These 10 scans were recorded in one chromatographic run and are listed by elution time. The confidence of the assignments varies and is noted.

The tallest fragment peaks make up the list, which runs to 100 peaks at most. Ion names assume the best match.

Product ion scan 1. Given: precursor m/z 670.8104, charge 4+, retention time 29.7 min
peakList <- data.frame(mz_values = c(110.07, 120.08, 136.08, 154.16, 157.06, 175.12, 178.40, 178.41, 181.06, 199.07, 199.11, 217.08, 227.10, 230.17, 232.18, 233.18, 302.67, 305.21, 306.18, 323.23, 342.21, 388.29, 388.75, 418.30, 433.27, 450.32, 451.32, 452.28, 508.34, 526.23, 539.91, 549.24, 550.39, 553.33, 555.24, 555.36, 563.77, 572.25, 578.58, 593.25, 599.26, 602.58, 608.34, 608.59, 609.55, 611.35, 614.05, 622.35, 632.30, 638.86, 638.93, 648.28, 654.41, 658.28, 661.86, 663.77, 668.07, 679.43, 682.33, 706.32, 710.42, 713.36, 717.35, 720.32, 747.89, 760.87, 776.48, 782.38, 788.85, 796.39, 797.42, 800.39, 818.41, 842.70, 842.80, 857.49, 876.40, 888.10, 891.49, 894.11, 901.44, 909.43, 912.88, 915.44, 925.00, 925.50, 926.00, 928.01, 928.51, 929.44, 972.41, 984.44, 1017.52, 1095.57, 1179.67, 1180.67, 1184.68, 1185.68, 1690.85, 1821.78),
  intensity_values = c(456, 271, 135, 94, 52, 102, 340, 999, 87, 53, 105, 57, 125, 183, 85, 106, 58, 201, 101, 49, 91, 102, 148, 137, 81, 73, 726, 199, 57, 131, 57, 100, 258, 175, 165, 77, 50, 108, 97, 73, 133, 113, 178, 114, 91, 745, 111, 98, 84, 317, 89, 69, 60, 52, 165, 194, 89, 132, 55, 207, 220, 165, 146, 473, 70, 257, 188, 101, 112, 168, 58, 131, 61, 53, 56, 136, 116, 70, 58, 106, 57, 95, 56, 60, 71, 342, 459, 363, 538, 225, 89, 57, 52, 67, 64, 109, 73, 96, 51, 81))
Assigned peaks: none made
Putative peptide: none found

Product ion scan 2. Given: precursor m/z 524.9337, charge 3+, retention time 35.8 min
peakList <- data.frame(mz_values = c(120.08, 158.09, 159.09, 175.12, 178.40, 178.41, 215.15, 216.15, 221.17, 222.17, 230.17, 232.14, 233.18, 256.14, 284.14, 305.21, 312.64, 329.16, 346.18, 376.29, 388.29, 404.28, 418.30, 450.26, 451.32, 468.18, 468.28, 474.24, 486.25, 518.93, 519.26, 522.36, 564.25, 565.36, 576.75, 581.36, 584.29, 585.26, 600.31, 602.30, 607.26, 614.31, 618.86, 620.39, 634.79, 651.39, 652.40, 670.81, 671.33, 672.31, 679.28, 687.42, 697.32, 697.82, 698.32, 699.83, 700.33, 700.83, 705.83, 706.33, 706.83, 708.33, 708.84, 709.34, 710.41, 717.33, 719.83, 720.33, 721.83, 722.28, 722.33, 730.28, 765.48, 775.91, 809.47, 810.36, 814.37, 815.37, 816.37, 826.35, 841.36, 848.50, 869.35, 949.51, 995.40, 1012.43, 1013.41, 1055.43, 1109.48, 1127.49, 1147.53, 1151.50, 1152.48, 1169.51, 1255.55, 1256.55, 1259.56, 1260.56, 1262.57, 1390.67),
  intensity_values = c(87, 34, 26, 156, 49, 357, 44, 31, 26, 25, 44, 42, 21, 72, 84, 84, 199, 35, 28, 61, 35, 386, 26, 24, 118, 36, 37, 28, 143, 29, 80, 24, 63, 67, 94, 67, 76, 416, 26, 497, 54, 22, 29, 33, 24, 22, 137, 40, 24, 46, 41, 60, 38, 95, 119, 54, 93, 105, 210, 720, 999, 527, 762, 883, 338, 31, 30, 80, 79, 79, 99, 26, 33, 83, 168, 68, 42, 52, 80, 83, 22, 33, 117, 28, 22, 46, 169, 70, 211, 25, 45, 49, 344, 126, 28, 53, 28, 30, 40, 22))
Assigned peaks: [(175.12, "y1+ +R"), (232.14, "y2+ +G"), (346.18, "y3+ +N"), (474.24, "y4+ +Q"), (602.30, "y5+ +Q"), (1169.51, "y9+"), (585.26, "y9++"), (404.28, "b1+ +(tmtpro)-V"), (687.42, "b3+ +PW"), (158.09, "y1-NH3+"), (329.16, "y3-NH3+"), (722.28, "y6-NH3+"), (869.35, "y7-NH3+"), (1055.43, "y8-NH3+"), (1151.50, "y9-H2O+"), (1152.48, "y9-NH3+"), (576.75, "y9-NH3++"), (376.29, "a1+"), (518.93, "precursor-H2O+++"), (519.26, "precursor-NH3+++"), (120.08, "imm. F"), (159.09, "imm. W"), (305.21, "whole tag")]
Putative peptide: (tmtpro)-VPWFDQQNGR + a sodium ion in place of a proton (+21.982 Da) (site open), 0.90
Taxon: Homo sapiens

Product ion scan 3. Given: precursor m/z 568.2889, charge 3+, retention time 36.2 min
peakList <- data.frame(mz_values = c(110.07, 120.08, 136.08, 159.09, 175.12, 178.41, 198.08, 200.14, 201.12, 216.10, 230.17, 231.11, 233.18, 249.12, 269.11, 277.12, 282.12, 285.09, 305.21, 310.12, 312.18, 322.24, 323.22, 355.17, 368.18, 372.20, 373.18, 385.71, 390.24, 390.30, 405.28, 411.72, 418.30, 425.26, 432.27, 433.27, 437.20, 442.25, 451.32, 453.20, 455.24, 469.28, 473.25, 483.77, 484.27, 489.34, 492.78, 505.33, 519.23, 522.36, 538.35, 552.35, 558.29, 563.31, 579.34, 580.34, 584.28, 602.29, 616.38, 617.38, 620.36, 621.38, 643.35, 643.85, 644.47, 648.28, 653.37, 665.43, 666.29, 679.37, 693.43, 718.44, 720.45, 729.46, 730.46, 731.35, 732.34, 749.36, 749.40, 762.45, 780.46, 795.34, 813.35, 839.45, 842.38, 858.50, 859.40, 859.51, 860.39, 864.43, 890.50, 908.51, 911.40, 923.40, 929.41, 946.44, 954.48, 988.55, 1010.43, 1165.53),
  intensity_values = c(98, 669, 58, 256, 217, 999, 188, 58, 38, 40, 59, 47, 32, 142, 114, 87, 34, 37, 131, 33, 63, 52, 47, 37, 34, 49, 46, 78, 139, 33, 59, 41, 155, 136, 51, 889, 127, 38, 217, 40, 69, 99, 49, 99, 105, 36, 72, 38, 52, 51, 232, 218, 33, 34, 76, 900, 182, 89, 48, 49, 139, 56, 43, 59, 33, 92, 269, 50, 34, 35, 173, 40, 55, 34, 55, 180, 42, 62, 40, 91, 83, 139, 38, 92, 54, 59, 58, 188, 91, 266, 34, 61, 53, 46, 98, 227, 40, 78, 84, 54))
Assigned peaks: [(175.12, "y1+ +R"), (372.20, "y3+ +QS(-h2o)"), (519.23, "y4+ +M(ox)"), (648.28, "y5+ +E"), (795.34, "y6+ +F"), (923.40, "y7+ +Q"), (1010.43, "y8+ +S"), (433.27, "b1+ +(tmtpro)-Q"), (580.34, "b2+ +F"), (693.43, "b3+ +L"), (780.46, "b4+ +S"), (908.51, "b5+ +Q"), (355.17, "y3-NH3+"), (455.24, "y4-CH4SO+"), (584.28, "y5-CH4SO+"), (731.35, "y6-CH4SO+"), (859.40, "y7-CH4SO+"), (453.20, "y7-H2O++"), (946.44, "y8-CH4SO+"), (563.31, "b2-NH3+"), (762.45, "b4-H2O+"), (890.50, "b5-H2O+"), (405.28, "a1+"), (552.35, "a2+"), (665.43, "a3+"), (120.08, "imm. F"), (305.21, "whole tag")]
Putative peptide: (tmtpro)-QFLSQFEM(ox)QS(-h2o)R, 0.85
PTMs: a TMTpro tag on the N-terminus, oxidation on M8 and dehydration on S10; Calculated monoisotopic mass: 1701.8469 Da; Matched intensity: 42%; Bonds covered: 9 of 10; Taxon: Homo sapiens

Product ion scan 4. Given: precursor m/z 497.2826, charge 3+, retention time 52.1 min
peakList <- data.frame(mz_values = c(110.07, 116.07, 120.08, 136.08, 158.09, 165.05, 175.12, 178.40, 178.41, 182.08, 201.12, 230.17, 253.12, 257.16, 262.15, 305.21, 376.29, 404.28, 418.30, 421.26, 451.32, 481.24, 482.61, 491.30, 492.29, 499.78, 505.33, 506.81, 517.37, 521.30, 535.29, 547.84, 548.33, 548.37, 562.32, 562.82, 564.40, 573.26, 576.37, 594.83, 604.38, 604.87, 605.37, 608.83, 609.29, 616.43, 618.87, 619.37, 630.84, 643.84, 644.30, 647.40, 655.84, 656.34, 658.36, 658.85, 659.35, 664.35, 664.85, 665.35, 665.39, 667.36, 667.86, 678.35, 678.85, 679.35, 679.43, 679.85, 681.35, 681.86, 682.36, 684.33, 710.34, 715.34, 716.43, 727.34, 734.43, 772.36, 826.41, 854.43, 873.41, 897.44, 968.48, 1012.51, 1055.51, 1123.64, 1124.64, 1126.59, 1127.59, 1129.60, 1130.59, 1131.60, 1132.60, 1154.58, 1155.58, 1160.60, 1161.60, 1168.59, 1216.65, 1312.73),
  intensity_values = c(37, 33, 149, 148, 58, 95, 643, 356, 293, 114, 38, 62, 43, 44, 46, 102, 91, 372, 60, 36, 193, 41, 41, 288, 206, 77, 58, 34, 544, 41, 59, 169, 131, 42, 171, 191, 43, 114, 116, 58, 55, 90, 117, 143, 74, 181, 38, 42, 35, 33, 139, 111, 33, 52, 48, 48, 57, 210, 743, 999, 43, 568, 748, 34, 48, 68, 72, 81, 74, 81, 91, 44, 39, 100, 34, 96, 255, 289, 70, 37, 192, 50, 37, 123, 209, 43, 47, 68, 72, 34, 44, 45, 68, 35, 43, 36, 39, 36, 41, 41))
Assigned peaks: [(175.12, "y1+ +R"), (421.26, "y3+ +FV"), (492.29, "y4+ +A"), (418.30, "b1+ +(tmtpro)-L"), (505.33, "b2+ +S"), (576.37, "b3+ +A"), (647.40, "b4+ +A"), (1216.65, "b9+"), (158.09, "y1-NH3+"), (257.16, "y2-NH3+"), (727.34, "y6-NH3+"), (826.41, "y7-NH3+"), (897.44, "y8-NH3+"), (968.48, "y9-NH3+"), (1055.51, "y10-NH3+"), (548.37, "a3+"), (120.08, "imm. F"), (305.21, "whole tag")]
Putative peptide: (tmtpro)-LSAAVTEAFVR plus a sodium ion in place of a proton (+21.982 Da), site not determined, 0.90
Taxon: Homo sapiens

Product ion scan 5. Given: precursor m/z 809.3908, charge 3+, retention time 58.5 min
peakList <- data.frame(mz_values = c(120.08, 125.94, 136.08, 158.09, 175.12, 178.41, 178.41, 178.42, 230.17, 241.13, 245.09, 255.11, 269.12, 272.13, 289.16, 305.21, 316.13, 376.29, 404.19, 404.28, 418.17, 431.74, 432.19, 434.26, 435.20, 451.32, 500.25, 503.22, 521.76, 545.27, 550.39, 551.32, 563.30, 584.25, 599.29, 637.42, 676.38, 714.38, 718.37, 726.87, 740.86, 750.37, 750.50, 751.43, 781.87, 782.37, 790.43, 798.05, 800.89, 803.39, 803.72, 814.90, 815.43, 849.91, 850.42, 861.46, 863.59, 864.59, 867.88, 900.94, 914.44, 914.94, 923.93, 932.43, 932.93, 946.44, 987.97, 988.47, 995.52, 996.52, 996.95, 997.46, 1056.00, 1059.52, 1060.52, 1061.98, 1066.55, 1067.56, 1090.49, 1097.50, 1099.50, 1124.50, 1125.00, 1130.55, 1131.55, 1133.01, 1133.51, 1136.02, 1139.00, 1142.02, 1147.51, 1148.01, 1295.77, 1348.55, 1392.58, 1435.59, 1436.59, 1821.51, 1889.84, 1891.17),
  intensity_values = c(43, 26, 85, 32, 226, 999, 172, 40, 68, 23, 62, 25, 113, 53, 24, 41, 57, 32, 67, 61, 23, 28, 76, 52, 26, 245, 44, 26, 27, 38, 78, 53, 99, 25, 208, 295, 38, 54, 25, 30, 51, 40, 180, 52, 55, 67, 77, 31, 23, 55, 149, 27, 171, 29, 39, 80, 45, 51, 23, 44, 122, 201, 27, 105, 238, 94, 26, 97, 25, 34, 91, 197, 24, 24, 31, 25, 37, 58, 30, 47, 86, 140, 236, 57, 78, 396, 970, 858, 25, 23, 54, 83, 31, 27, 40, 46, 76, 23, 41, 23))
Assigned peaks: [(175.12, "y1+ +R"), (289.16, "y2+ +N"), (599.29, "y4+ +FY"), (946.44, "y7+ +FAE"), (932.43, "y16++"), (996.95, "y17++ +E"), (434.26, "b1+ +(tmtpro)-E"), (563.30, "b2+ +E"), (676.38, "b3+ +L"), (790.43, "b4+ +N"), (861.46, "b5+ +A"), (158.09, "y1-NH3+"), (272.13, "y2-NH3+"), (435.20, "y3-NH3+"), (1348.55, "y11-NH3+"), (1435.59, "y12-NH3+"), (923.93, "y16-NH3++"), (803.39, "precursor-H2O+++"), (803.72, "precursor-NH3+++"), (120.08, "imm. F"), (136.08, "imm. Y"), (305.21, "whole tag"), (997.46, "y17++ isotope"), (1436.59, "y12-NH3+ isotope")]
Putative peptide: (tmtpro)-EELNAISGPNEFAEFYNR with a sodium ion in place of a proton (+21.982 Da) (unlocalised), 0.90
Taxon: Homo sapiens

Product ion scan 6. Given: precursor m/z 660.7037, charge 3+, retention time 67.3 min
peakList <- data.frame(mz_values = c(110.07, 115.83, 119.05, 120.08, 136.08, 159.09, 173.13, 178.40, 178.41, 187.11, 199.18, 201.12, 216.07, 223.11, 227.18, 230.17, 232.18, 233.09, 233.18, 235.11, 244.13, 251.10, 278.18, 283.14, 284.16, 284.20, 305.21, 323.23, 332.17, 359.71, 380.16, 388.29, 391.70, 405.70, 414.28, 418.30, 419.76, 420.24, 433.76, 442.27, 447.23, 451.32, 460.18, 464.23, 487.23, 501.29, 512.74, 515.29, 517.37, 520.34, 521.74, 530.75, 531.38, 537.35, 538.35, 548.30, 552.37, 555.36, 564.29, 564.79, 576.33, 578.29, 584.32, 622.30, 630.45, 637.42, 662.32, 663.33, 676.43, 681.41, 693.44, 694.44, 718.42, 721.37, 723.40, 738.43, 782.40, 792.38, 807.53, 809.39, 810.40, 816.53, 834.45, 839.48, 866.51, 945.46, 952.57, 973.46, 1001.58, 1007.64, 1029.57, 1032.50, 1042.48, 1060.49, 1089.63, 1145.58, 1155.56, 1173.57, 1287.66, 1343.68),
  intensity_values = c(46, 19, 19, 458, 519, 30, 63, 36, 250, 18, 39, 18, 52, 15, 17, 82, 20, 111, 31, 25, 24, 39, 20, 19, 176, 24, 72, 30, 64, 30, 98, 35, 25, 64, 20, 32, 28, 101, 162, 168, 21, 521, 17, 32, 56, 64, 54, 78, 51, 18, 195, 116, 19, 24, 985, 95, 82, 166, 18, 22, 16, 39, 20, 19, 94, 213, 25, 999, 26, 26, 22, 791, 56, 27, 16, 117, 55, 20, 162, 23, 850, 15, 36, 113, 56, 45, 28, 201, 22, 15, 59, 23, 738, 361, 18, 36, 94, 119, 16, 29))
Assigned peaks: [(451.32, "y1+ +K(tmtpro)"), (538.35, "y2+ +S"), (637.42, "y3+ +V"), (694.44, "y4+ +G"), (807.53, "y5+ +L"), (1007.64, "y7+ +SL"), (420.24, "b1+ +(tmtpro)-D"), (548.30, "b2+ +Q"), (663.33, "b3+ +D"), (810.40, "b4+ +F"), (973.46, "b5+ +Y"), (1060.49, "b6+ +S"), (1173.57, "b7+ +L"), (1343.68, "b9+ +LG"), (520.34, "y2-H2O+"), (676.43, "y4-H2O+"), (792.38, "b4-H2O+"), (1042.48, "b6-H2O+"), (1155.56, "b7-H2O+"), (782.40, "a4+"), (945.46, "a5+"), (1032.50, "a6+"), (1145.58, "a7+"), (173.13, "internal SL-CO"), (187.11, "internal VS"), (199.18, "internal LL-CO"), (201.12, "internal SL"), (223.11, "internal YS-CO"), (227.18, "internal LL"), (233.09, "internal YS-H2O"), (244.13, "internal GVS"), (251.10, "internal YS"), (284.20, "internal LLG"), (120.08, "imm. F"), (136.08, "imm. Y"), (305.21, "whole tag")]
Putative peptide: (tmtpro)-DQDFYSLLGVSK(tmtpro), 0.99
PTMs: a TMTpro tag on the N-terminus and a TMTpro tag on K12; Calculated monoisotopic mass: 1979.0861 Da; Matched intensity: 70%; Bonds covered: 11 of 11; Taxon: Homo sapiens; Specificity: one end was not made by the enzyme

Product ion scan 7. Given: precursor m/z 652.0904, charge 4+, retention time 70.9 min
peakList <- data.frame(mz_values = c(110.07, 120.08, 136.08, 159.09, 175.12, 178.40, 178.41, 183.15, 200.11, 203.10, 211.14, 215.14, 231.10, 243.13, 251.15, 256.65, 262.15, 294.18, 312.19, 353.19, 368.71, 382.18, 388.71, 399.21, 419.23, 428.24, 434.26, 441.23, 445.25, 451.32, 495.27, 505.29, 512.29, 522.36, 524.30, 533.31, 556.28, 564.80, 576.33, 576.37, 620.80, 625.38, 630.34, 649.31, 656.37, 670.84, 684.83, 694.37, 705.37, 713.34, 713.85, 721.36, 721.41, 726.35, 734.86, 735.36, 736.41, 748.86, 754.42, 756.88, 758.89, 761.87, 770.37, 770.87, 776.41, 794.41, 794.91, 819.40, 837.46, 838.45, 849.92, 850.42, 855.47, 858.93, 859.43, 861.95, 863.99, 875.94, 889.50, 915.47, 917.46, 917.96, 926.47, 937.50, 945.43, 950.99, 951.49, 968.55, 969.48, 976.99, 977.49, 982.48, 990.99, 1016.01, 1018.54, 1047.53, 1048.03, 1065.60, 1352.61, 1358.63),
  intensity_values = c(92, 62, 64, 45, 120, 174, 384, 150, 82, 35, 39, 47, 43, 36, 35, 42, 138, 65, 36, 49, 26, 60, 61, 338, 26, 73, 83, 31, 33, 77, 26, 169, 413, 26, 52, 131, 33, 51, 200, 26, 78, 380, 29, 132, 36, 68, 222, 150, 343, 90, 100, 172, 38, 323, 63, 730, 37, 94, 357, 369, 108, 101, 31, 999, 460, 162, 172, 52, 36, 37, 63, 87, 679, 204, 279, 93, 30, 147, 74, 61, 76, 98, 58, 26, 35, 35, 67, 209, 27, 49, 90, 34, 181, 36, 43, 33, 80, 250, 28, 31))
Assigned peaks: none made
Putative peptide: unassigned

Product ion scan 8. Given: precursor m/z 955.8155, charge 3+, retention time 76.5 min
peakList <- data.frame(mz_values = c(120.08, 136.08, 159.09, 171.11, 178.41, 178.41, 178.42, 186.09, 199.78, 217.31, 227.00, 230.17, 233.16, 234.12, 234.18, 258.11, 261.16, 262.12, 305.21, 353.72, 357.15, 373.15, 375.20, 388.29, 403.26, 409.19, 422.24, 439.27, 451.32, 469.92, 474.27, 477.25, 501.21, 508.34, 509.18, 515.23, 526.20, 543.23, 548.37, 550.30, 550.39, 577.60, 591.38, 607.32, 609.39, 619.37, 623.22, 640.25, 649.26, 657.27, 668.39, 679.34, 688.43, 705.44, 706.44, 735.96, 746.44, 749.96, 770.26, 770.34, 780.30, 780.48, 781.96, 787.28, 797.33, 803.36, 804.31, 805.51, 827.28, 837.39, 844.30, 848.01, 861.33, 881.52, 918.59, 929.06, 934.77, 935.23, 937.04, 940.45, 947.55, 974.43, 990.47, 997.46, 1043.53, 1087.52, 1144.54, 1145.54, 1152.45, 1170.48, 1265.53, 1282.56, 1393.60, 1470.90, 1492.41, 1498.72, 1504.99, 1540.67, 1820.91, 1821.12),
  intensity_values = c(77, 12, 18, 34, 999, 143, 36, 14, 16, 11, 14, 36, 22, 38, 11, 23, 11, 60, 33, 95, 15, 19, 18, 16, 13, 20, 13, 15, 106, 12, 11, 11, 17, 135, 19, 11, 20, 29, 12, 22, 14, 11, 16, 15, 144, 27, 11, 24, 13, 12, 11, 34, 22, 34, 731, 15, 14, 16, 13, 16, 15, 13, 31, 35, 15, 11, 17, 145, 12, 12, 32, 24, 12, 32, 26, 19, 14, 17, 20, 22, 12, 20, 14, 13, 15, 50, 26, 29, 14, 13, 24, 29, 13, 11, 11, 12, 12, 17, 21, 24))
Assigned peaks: [(451.32, "y1+ +K(tmtpro)"), (508.34, "y2+ +G"), (609.39, "y3+ +T"), (706.44, "y4+ +P"), (353.72, "y4++"), (805.51, "y5+ +V"), (403.26, "y5++"), (918.59, "y6+ +I"), (186.09, "b2+ +GQ"), (357.15, "b4+ +GN"), (543.23, "b5+ +W"), (657.27, "b6+ +N"), (804.31, "b7+ +M(ox)"), (861.33, "b8+ +G"), (1282.56, "b13+"), (591.38, "y3-H2O+"), (688.43, "y4-H2O+"), (526.20, "b5-NH3+"), (640.25, "b6-NH3+"), (787.28, "b7-NH3+"), (797.33, "b8-CH4SO+"), (844.30, "b8-NH3+"), (1152.45, "b12-NH3+"), (1265.53, "b13-NH3+"), (1393.60, "b14-NH3+"), (515.23, "a5+"), (171.11, "internal GL"), (233.16, "internal FI-CO"), (234.12, "internal FN-CO"), (258.11, "internal QE"), (261.16, "internal FI"), (262.12, "internal FN"), (375.20, "internal NFI"), (409.19, "internal FNF"), (422.24, "internal PPGGL"), (474.27, "internal NFIV"), (550.30, "internal PPGGLQ"), (120.08, "imm. F"), (159.09, "imm. W"), (305.21, "whole tag")]
Putative peptide: GQGNWNM(ox)GPPGGLQEFNFIVPTGK(tmtpro), 0.99
PTMs: oxidation on M7 and a TMTpro tag on K24; Calculated monoisotopic mass: 2864.4240 Da; Matched intensity: 50%; Bonds covered: 13 of 23; Taxon: Homo sapiens

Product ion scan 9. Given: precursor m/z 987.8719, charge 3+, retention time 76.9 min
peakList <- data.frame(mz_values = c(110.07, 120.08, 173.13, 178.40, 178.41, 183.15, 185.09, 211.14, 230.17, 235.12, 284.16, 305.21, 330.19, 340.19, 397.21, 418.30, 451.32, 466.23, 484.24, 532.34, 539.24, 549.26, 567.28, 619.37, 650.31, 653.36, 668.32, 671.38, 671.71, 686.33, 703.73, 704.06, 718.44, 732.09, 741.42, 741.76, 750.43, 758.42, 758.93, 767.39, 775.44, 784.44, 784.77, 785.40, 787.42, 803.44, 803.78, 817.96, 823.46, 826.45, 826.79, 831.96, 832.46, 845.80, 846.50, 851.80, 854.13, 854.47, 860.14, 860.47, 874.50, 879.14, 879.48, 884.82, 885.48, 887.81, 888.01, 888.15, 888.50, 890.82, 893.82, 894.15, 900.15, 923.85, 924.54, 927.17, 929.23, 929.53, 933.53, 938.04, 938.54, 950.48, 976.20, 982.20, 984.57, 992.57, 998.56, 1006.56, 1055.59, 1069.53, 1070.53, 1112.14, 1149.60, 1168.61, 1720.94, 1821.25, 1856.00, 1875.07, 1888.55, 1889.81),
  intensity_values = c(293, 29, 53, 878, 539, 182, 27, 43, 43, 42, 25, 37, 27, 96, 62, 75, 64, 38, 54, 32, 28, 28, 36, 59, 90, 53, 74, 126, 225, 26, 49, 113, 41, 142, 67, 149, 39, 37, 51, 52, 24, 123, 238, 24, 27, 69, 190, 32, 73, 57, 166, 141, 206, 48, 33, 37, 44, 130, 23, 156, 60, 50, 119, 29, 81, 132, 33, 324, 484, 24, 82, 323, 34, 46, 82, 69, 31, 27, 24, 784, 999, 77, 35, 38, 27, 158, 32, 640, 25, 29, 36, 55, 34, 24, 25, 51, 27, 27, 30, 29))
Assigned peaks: [(950.48, "y9+"), (418.30, "b1+ +(tmtpro)-L"), (532.34, "b2+ +N"), (619.37, "b3+ +S"), (718.44, "b4+ +V"), (846.50, "b5+ +Q"), (933.53, "b6+ +S"), (1149.60, "b8+ +SE"), (653.36, "b9++ +R"), (758.42, "b11++ +PL"), (831.96, "b12++ +F"), (888.50, "b13++ +L"), (1875.07, "b14+ +V"), (938.04, "b14++"), (1006.56, "b15++ +H"), (1069.53, "y10-H2O+"), (340.19, "internal PIE"), (397.21, "internal PIEG"), (484.24, "internal PIEGS"), (110.07, "imm. H"), (120.08, "imm. F"), (305.21, "whole tag"), (758.93, "b11++ isotope"), (832.46, "b12++ isotope"), (938.54, "b14++ isotope"), (1070.53, "y10-H2O+ isotope")]
Putative peptide: (tmtpro)-LNSVQSSERPLFLVHPIEGSTTVF, 0.99
PTMs: a TMTpro tag on the N-terminus; Calculated monoisotopic mass: 2960.5932 Da; Matched intensity: 40%; Bonds covered: 13 of 23; Taxon: Homo sapiens; Specificity: one end was not made by the enzyme

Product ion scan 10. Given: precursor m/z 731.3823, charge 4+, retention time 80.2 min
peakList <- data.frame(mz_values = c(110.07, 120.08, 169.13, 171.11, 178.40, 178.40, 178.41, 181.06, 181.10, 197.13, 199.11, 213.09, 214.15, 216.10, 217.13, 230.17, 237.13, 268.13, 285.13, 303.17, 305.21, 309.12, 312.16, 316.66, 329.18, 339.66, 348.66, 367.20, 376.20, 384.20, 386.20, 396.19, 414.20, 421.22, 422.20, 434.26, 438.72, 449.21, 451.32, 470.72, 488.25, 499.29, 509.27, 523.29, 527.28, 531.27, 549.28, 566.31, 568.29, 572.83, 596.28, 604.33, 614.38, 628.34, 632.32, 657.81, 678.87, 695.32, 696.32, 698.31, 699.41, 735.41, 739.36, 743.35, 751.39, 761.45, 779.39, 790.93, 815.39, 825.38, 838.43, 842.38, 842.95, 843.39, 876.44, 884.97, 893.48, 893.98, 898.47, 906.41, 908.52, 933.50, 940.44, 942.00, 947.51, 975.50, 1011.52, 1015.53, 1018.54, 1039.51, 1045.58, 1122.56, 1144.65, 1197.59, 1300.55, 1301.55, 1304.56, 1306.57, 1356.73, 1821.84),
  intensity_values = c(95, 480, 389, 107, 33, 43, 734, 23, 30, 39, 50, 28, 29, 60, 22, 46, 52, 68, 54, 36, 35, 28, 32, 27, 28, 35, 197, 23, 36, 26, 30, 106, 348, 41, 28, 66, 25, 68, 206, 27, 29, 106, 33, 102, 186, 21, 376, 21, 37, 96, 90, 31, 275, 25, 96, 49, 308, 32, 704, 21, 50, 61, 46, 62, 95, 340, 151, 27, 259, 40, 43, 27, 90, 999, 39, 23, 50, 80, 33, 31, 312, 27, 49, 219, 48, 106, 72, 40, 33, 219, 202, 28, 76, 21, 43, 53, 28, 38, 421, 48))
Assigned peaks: [(451.32, "y1+ +K(tmtpro)"), (614.38, "y2+ +Y"), (761.45, "y3+ +F"), (908.52, "y4+ +F"), (1045.58, "y5+ +H"), (523.29, "y5++"), (1144.65, "y6+ +V"), (572.83, "y6++"), (1356.73, "y8+ +PD"), (678.87, "y8++"), (735.41, "y9++ +I"), (842.95, "y11++ +SQ"), (893.48, "y12++ +T"), (942.00, "y13++ +P"), (628.34, "y13+++"), (434.26, "b1+ +(tmtpro)-E"), (549.28, "b2+ +D"), (696.32, "b3+ +M(ox)"), (843.39, "b4+ +F"), (940.44, "b5+ +P"), (1039.51, "b6+ +V"), (790.93, "y10-NH3++"), (884.97, "y12-NH3++"), (531.27, "b2-H2O+"), (632.32, "b3-CH4SO+"), (779.39, "b4-CH4SO+"), (825.38, "b4-H2O+"), (876.44, "b5-CH4SO+"), (975.50, "b6-CH4SO+"), (815.39, "a4+"), (1011.52, "a6+"), (169.13, "internal PV-CO"), (171.11, "internal PT-CO"), (181.10, "internal PT-H2O"), (197.13, "internal PV"), (199.11, "internal PT"), (213.09, "internal PD"), (216.10, "internal SQ"), (237.13, "internal VH"), (285.13, "internal HF"), (312.16, "internal PDV"), (329.18, "internal SQI"), (384.20, "internal VHF"), (414.20, "internal PTSQ"), (449.21, "internal PDVH"), (527.28, "internal PTSQI"), (596.28, "internal PDVHF"), (743.35, "internal PDVHFF"), (110.07, "imm. H"), (120.08, "imm. F"), (305.21, "whole tag"), (893.98, "y12++ isotope")]
Putative peptide: (tmtpro)-EDM(ox)FPVPTSQIPDVHFFYK(tmtpro) with an M+1 precursor, 0.99
PTMs: a TMTpro tag on the N-terminus, oxidation on M3 and a TMTpro tag on K19; Calculated monoisotopic mass: 2920.4966 Da; Matched intensity: 75%; Bonds covered: 16 of 18; Taxon: Homo sapiens

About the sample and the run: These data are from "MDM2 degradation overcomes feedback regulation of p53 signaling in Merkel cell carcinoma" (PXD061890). Sample: Homo sapiens. The proteins were cleaved with trypsin. The measurements used Orbitrap Fusion Lumos as the mass spectrometer and HCD for fragmentation.